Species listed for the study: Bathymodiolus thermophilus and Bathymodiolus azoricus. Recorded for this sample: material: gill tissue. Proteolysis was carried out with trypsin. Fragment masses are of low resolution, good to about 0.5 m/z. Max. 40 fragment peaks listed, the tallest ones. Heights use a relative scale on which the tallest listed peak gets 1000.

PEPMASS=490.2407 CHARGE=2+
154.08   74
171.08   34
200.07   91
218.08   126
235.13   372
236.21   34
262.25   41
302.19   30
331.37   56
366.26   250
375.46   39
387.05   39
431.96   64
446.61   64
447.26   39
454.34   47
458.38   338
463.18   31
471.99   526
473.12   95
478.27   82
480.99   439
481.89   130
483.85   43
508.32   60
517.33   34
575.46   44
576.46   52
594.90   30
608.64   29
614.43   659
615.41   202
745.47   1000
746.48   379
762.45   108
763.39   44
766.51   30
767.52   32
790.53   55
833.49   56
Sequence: SM[+15.9949]MPWIAK
Est. probability: 99%
Modified residues: oxidation on M2
Chemical formula: C44H70N10O11S2
Calculated monoisotopic mass: 978.4667 Da
Error: +0.2 ppm
Share of listed intensity explained: 65%
Cleavages seen: 6 of 7
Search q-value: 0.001
Neutral mass: 978.467 Da
Peak annotations:
154.08   74 "?"
171.08   34 "?"
200.07   91 "y2-H2O+"
218.08   126 "b2-NH3+ or y2+"
235.13   372 "b2+"
236.21   34 "?"
262.25   41 "?"
302.19   30 "?"
331.37   56 "y3+"
366.26   250 "b3+"
375.46   39 "?"
387.05   39 "?"
431.96   64 "?"
446.61   64 "?"
447.26   39 "?"
454.34   47 "?"
458.38   338 "?"
463.18   31 "b4+"
471.99   526 "?"
473.12   95 "?"
478.27   82 "?"
480.99   439 "p-H2O++"
481.89   130 "?"
483.85   43 "?"
508.32   60 "?"
517.33   34 "y4+"
575.46   44 "?"
576.46   52 "?"
594.90   30 "?"
608.64   29 "?"
614.43   659 "y5+"
615.41   202 "y5+ isotope"
745.47   1000 "y6+"
746.48   379 "y6+ isotope"
762.45   108 "b6+"
763.39   44 "b6+ isotope"
766.51   30 "?"
767.52   32 "?"
790.53   55 "?"
833.49   56 "b7+"